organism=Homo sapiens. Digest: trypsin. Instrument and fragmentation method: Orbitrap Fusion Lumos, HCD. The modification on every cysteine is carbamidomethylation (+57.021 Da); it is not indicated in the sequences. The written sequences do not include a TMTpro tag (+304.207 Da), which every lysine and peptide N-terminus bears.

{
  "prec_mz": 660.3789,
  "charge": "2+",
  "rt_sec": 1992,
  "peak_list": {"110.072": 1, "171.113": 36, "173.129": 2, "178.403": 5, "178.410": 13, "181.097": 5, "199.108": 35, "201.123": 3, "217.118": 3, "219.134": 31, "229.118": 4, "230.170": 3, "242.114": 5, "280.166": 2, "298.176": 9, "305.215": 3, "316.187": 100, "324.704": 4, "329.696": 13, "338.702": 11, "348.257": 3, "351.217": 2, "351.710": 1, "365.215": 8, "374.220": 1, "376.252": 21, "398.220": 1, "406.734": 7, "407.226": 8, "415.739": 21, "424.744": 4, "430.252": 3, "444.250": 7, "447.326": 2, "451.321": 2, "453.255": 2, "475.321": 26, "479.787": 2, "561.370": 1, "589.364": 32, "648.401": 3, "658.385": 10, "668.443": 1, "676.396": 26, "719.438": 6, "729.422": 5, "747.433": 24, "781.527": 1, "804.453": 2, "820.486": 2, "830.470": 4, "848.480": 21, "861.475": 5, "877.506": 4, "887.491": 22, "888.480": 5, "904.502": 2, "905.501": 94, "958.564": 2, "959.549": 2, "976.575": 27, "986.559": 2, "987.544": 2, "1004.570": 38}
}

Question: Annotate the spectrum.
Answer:
219.134 → y2
316.187 → y3
376.252 → b1
475.321 → b2
589.364 → b3
676.396 → b4
747.433 → b5
848.480 → b6
905.501 → b7
1004.570 → b8
201.123 → y2-H2O
298.176 → y3-H2O
658.385 → b4-H2O
729.422 → b5-H2O
830.470 → b6-H2O
887.491 → b7-H2O
888.480 → b7-NH3
986.559 → b8-H2O
987.544 → b8-NH3
348.257 → a1
447.326 → a2
561.370 → a3
648.401 → a4
719.438 → a5
820.486 → a6
877.506 → a7
976.575 → a8
171.113 → PT-CO internal
181.097 → PT-H2O internal
199.108 → PT internal
305.215 → whole tag

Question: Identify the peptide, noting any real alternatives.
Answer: AVNSATGVPTV [secure, 99%]

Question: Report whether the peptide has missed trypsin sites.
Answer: The peptide contains none.

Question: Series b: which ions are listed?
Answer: b1, b2, b3, b4, b5, b6, b7 and b8.